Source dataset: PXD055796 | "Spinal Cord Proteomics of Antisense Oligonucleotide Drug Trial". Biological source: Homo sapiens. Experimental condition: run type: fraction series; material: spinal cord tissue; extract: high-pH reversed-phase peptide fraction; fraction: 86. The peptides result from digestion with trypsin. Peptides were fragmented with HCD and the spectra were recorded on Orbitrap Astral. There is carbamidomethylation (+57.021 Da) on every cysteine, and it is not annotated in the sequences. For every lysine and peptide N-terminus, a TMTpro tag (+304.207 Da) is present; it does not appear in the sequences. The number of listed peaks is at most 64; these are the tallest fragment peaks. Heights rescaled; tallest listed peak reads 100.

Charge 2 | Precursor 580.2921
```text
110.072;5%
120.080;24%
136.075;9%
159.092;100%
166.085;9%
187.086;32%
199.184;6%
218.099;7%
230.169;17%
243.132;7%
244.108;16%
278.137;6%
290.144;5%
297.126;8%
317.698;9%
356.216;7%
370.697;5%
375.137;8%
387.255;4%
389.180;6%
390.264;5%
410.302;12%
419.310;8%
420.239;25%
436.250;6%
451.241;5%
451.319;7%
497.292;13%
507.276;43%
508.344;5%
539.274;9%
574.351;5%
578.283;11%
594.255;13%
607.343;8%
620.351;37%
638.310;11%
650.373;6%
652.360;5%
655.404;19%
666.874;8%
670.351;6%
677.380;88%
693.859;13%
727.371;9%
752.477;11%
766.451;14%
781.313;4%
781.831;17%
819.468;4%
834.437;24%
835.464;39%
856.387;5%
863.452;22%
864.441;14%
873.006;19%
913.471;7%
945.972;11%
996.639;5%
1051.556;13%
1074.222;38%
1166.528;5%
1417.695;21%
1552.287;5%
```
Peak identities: F immonium at 120.08 | W immonium at 159.09 | y1 at 166.09 | y2 at 297.13 | b1 at 420.24 | b2 at 507.28 | b3 at 620.35 | b4 at 677.38 | a5 at 835.46 | b5 at 863.45
Call: DSIGWMF (prob. 90%); alternatively DSLGWMF (prob. 5%)
These differ only by I and L, which have the same mass.
Modifications: only the fixed ones
Error: -0.7 ppm
Matched intensity: 42%
Bonds covered: 6 of 6
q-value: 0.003
Order not fixed by the main ion series: none